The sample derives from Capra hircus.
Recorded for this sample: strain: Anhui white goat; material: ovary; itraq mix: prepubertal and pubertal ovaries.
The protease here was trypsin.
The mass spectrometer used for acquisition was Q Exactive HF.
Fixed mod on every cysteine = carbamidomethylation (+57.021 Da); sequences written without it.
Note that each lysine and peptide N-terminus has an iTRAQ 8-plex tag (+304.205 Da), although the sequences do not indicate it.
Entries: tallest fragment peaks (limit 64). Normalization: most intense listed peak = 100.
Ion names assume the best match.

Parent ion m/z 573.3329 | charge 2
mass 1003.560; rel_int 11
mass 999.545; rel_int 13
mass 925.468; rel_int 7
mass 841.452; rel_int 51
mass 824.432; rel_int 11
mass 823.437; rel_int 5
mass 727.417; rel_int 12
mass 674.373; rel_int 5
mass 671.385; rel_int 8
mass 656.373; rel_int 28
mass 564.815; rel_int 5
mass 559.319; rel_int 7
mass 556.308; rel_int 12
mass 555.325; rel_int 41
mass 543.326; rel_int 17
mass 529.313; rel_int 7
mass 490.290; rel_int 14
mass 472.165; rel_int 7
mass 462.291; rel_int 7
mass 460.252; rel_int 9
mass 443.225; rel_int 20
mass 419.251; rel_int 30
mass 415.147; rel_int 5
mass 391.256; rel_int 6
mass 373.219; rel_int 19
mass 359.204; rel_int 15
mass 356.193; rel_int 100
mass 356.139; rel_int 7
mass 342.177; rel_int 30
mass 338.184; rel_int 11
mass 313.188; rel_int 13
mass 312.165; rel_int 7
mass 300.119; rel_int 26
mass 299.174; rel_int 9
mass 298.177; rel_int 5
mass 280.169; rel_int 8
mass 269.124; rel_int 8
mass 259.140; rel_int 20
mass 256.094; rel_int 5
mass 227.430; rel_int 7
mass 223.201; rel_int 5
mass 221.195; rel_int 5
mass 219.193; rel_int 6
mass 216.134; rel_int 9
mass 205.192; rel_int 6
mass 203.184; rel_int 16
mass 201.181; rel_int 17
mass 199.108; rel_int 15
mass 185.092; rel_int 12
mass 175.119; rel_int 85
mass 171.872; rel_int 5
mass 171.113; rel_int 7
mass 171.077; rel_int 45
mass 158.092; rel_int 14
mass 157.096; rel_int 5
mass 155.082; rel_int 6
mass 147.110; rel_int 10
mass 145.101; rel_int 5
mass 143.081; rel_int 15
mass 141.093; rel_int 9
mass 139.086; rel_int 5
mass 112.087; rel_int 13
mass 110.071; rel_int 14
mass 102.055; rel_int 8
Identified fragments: 175.12: y1 +R, 359.20: y3 +PS, 559.32: y5 +SL, 280.17: y5++, 656.37: y6 +P, 727.42: y7 +A, 419.25: b1 +N, 490.29: b2 +A, 674.37: b4 +PS, 158.09: y1-NH3, 342.18: y3-NH3, 391.26: a1, 462.29: a2, 564.82: precursor-NH3++, 298.18: internal-PSL, 112.09: R-NH3 immonium
Rank 1: NAPSLPSR
Probability: 99%
Modifications: only the fixed ones
Mass error: +0.5 ppm
Explained intensity: 29%
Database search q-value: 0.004
Neutral mass: 1144.651 Da